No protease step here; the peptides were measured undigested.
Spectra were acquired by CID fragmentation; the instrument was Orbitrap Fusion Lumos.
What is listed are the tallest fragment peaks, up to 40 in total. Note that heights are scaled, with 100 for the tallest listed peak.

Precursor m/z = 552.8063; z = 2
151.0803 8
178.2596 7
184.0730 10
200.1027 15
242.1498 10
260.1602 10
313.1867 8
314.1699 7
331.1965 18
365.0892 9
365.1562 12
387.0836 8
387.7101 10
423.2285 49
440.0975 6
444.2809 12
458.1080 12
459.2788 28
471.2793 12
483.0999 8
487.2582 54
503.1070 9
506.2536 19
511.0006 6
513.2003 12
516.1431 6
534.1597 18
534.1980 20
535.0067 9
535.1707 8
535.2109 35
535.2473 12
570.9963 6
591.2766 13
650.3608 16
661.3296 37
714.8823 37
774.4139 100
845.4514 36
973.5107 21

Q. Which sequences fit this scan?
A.
#1 REFEVIAQI - high, 99%

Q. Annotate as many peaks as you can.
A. [(260.1602, "y2"), (331.1965, "y3"), (444.2809, "y4"), (661.3296, "b5"), (774.4139, "b6"), (387.7101, "b6^2"), (845.4514, "b7"), (423.2285, "b7^2"), (973.5107, "b8"), (487.2582, "b8^2"), (242.1498, "y2-H2O"), (313.1867, "y3-H2O"), (314.1699, "y3-NH3"), (200.1027, "internal-AQ")]

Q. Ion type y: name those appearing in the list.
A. y2, y3 and y4.

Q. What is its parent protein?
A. Ral guanine nucleotide dissociation stimulator-like 1 (RGL1, Q9NZL6), residues 450 to 458.

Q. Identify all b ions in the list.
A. b5, b6, b7 and b8.

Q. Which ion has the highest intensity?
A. The peak at m/z 774.4139 comes from b6, that is, the first 6 residues (REFEVI), charge 1+.